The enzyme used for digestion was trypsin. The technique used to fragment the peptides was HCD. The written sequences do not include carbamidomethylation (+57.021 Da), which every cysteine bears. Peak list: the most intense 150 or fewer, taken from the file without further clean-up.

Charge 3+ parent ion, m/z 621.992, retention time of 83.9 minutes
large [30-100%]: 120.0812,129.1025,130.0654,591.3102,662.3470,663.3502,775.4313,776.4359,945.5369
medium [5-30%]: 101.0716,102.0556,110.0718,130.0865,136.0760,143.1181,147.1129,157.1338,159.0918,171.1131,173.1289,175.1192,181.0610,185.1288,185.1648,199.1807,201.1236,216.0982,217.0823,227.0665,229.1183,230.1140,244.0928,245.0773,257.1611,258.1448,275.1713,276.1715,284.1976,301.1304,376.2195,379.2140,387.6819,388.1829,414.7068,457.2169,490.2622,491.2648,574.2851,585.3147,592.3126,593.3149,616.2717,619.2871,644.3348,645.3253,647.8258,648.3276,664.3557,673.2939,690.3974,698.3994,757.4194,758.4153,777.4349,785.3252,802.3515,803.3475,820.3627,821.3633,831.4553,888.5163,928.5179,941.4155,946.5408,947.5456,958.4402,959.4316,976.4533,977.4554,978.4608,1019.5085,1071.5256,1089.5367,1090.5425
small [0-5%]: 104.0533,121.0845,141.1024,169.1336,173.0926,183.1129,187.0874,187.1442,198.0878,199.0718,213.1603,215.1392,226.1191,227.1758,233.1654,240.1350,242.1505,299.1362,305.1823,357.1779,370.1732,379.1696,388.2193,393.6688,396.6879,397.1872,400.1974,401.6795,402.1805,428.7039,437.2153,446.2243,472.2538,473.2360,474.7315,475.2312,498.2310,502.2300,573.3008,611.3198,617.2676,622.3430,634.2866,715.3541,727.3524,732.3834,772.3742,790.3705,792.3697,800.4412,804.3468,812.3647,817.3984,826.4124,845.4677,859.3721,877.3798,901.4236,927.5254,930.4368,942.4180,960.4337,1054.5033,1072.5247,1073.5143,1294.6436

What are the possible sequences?
EDFKNWVGILATNTQK (0.99)

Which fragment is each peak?
147.11 = y1 | 275.17 = y2 | 376.22 = y3 | 490.26 = y4 | 591.31 = y5 | 662.35 = y6 | 775.43 = y7 | 388.22 = y7^2 | 888.52 = y8 | 945.54 = y9 | 245.08 = b2 | 634.29 = b5 | 820.36 = b6 | 976.45 = b8 | 1089.54 = b9 | 129.10 = y1-H2O | 130.09 = y1-NH3 | 257.16 = y2-H2O | 258.14 = y2-NH3 | 472.25 = y4-H2O | 473.24 = y4-NH3 | 573.30 = y5-H2O | 574.29 = y5-NH3 | 644.33 = y6-H2O | 645.33 = y6-NH3 | 757.42 = y7-H2O | 379.21 = y7-H2O^2 | 927.53 = y9-H2O | 928.52 = y9-NH3 | 227.07 = b2-H2O | 502.23 = b4-H2O | 616.27 = b5-H2O | 802.35 = b6-H2O | 401.68 = b6-H2O^2 | 901.42 = b7-H2O | 958.44 = b8-H2O | 959.43 = b8-NH3 | 1071.53 = b9-H2O | 102.06 = a1 | 217.08 = a2 | 792.37 = a6 | 143.12 = GI-CO internal | 157.13 = LA-CO internal | 171.11 = GI internal | 173.09 = AT internal | 185.13 = LA internal | 198.09 = TN-H2O internal | 199.18 = IL-CO internal | 216.10 = TN internal | 227.18 = IL internal | 230.11 = TQ internal | 276.17 = FK internal | 284.20 = GIL internal | 301.13 = NW internal | 388.18 = ATNT internal | 400.20 = NWV internal | 457.22 = NWVG internal | 101.07 = imm. Q | 120.08 = imm. F | 159.09 = imm. W | 121.08 = imm. F M+1 | 491.26 = y4 M+1 | 592.31 = y5 M+1 | 593.31 = y5 M+2 | 663.35 = y6 M+1 | 664.36 = y6 M+2 | 776.44 = y7 M+1 | 777.43 = y7 M+2 | 803.35 = b6-H2O M+1 | 804.35 = b6-H2O M+2 | 821.36 = b6 M+1 | 946.54 = y9 M+1 | 947.55 = y9 M+2 | 960.43 = b8-NH3 M+1 | 977.46 = b8 M+1 | 978.46 = b8 M+2 | 1072.52 = b9-H2O M+1 | 1090.54 = b9 M+1

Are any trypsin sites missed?
1, after K4.